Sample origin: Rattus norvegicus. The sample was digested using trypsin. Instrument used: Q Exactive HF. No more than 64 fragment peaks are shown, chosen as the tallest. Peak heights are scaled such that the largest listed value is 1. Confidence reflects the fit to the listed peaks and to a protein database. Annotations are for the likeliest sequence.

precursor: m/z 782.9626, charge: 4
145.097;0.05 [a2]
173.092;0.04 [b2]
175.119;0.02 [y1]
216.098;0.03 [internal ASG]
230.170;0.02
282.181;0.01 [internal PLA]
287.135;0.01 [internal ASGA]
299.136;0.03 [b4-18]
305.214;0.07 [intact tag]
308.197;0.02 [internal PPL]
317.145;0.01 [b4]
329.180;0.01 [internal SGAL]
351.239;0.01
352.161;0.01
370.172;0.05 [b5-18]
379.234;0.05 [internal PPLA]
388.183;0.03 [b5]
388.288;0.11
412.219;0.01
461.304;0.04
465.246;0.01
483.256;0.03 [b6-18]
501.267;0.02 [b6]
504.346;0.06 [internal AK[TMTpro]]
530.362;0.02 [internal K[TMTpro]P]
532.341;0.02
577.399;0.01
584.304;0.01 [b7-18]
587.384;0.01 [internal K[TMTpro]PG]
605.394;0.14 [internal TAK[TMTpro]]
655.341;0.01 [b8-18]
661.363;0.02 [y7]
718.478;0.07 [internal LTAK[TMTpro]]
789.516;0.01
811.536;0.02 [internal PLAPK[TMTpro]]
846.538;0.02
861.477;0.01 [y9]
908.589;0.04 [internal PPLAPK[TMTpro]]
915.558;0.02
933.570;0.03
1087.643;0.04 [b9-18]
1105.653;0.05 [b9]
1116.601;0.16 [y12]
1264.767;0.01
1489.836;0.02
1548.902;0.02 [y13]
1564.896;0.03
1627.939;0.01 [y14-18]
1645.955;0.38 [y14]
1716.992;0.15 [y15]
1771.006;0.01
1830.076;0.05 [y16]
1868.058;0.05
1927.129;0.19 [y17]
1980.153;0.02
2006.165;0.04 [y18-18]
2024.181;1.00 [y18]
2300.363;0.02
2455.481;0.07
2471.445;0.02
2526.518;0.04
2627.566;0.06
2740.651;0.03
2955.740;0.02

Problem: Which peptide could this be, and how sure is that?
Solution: TASGALTAK[TMTpro]PPLAPK[TMTpro]PGTTVASGVTAR (secure)

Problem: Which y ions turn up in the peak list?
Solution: y1, y7, y9, y12, y13, y14, y15, y16, y17 and y18.